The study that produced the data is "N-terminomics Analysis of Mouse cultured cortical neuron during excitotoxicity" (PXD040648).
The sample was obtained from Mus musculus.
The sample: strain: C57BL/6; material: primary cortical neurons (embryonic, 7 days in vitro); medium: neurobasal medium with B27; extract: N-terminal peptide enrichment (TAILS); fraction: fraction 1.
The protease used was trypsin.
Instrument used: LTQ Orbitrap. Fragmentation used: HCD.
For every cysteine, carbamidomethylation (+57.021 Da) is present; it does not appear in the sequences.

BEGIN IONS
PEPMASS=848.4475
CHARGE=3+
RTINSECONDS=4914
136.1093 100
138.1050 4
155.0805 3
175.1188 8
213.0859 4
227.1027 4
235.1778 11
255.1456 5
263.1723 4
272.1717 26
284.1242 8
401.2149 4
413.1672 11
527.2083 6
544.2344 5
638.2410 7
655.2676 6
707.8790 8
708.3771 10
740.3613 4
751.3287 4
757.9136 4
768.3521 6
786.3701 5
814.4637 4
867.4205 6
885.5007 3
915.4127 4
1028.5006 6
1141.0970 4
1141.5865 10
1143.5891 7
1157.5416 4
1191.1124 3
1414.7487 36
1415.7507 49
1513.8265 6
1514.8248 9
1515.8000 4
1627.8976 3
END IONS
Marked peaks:
mz,ion
175.1188,y1
272.1717,y2
401.2149,y3
786.3701,y7
915.4127,y8
1028.5006,y9
1157.5416,y10
1414.7487,y12
707.8790,y12(2+)
1513.8265,y13
263.1723,b2
255.1456,y2-17
136.1093,a1
235.1778,a2
155.0805,internal PG
227.1027,internal EP
284.1242,internal PGE
413.1672,internal PGEE
527.2083,internal PGEEN
655.2676,internal PGEENQ
708.3771,y12(2+) 13C
1415.7507,y12 13C
1514.8248,y13 13C
What it could be:
1. (me2+4)-MVPGEENQLVPK(me2+4)EIENAAEEPR, 40%